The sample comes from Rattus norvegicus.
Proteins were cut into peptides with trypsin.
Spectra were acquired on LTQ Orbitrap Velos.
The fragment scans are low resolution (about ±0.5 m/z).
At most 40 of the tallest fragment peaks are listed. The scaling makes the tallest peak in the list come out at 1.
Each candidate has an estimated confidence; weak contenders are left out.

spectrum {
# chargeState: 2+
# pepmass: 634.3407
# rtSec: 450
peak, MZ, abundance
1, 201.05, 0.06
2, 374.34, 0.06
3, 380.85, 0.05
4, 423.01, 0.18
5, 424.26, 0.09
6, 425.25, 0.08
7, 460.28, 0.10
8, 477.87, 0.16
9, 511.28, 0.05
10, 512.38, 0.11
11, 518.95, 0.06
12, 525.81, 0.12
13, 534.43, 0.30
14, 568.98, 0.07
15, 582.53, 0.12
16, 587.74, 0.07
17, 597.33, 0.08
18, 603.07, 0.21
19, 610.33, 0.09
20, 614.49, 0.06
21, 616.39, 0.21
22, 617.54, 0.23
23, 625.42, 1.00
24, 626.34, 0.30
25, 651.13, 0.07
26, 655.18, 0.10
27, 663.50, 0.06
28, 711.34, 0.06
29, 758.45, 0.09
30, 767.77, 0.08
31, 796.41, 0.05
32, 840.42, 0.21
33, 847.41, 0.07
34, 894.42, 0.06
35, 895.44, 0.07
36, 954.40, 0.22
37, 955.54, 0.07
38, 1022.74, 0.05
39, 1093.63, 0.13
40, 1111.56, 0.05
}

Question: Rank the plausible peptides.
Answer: SLLNEEAHKAR
Posterior probability: 0.99

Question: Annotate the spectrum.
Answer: {"b2+": 201.05, "y3+": 374.34, "y8++": 477.87, "y4+": 511.28, "y9++": 534.43, "y5+": 582.53, "p-H2O++": 625.42, "y6+": 711.34, "y7+": 840.42, "b8+": 894.42, "y8+": 954.40, "y8+ M+1": 955.54, "b9+": 1022.74, "b10+": 1093.63}

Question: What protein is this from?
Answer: Aldehyde dehydrogenase, dimeric NADP-preferring (Aldh3a1, P11883), residues 432 to 442.

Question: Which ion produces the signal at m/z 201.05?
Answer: m/z 201.05 is b2+: the first 2 residues (SL), charge 1+.

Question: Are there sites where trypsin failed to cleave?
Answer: The peptide has 1, after K9.